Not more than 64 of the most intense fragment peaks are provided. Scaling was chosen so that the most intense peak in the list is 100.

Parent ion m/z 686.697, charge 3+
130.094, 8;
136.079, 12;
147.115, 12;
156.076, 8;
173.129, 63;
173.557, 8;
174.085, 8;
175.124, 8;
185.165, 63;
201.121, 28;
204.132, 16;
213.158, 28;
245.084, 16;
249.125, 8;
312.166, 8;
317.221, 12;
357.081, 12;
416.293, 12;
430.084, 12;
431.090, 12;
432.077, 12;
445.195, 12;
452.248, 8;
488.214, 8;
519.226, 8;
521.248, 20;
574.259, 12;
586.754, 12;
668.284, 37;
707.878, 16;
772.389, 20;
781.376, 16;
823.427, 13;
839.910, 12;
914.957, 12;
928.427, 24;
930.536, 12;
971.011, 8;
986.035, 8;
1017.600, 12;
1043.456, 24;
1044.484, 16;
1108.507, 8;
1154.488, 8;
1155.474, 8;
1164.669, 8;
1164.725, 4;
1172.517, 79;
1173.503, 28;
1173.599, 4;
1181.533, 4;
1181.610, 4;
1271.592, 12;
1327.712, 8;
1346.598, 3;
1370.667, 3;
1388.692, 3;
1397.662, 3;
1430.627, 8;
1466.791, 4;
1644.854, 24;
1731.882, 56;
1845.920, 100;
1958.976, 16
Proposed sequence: VLNSTESYFSGLKSEVLGK
Match confidence: 0.99
Other contenders: none found
PTMs: none
Elemental formula: C92H148N22O31
Monoisotopic mass: 2057.0681 Da
Share of listed intensity explained: 40%
Backbone bonds with an ion: 13 of 18
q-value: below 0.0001
Precursor neutral mass: 2057.069 Da
Stretches of unproven order: S10-E15
Ion assignments: {"y1+": 147.115, "a2+": 185.165, "y2+": 204.132, "b2+": 213.158, "y3+": 317.221, "y4+": 416.293, "y13++": 707.878, "y14++": 772.389, "y17-NH3++": 914.957, "y18-H2O++": 971.011, "y10+": 1017.600, "y11+": 1164.669, "y12+": 1327.712, "y15+": 1644.854, "y16+": 1731.882, "y17+": 1845.920, "y18+": 1958.976}

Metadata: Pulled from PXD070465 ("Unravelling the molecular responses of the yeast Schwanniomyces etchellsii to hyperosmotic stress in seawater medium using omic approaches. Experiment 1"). Proteins were digested with trypsin. Recorded on TripleTOF 6600+.